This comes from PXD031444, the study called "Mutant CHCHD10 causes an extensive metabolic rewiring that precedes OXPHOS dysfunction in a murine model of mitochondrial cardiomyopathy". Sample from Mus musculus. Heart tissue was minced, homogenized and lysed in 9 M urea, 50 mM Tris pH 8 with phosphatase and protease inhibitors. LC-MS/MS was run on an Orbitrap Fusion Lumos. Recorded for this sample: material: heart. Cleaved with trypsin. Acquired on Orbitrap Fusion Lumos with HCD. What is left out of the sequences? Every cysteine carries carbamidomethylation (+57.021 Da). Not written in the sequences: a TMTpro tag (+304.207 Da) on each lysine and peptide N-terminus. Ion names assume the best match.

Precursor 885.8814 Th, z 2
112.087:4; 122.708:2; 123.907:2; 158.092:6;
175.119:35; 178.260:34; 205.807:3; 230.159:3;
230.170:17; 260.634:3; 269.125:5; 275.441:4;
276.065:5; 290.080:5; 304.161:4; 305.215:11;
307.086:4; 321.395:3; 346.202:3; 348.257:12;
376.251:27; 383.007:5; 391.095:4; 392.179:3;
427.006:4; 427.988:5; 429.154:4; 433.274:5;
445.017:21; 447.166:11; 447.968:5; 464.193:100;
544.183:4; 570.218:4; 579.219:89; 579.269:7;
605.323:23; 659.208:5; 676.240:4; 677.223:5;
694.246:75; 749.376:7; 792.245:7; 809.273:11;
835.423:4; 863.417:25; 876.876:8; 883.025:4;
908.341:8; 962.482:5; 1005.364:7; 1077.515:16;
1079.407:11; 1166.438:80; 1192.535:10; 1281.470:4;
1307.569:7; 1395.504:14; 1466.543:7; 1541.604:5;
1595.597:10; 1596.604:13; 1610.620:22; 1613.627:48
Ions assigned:
| m/z | ion |
|---|---|
| 175.119 | y1 |
| 304.161 | y2 |
| 464.193 | y3 |
| 579.219 | y4 |
| 694.246 | y5 |
| 809.273 | y6 |
| 908.341 | y7 |
| 1079.407 | y9 |
| 1166.438 | y10 |
| 1281.470 | y11 |
| 1395.504 | y13 |
| 376.251 | b1 |
| 433.274 | b2 |
| 605.323 | b4 |
| 749.376 | b6 |
| 863.417 | b7 |
| 962.482 | b8 |
| 1077.515 | b9 |
| 1192.535 | b10 |
| 1307.569 | b11 |
| 158.092 | y1-NH3 |
| 447.166 | y3-NH3 |
| 676.240 | y5-H2O |
| 677.223 | y5-NH3 |
| 792.245 | y6-NH3 |
| 1005.364 | y8-NH3 |
| 348.257 | a1 |
| 835.423 | a7 |
| 876.876 | p-H2O^2 |
| 276.065 | DC internal |
| 290.080 | CE internal |
| 391.095 | DDC internal |
| 112.087 | imm R-NH3 |
| 305.215 | cleaved tag |
Match: AGGDSGNVDDDCER (near certain)
Mods: only the fixed ones
Molecular formula: C61[13C]7H108N20[15N]2O31S
Monoisotopic mass: 1769.7447 Da
Precursor error: +2.0 ppm
Bonds covered: 13 of 13
From protein: Ubiquitin carboxyl-terminal hydrolase 47 (Usp47, Q8BY87)
Taxon: Mus musculus
Measured neutral mass: 1769.748 Da
Order not fixed by the main ion series: none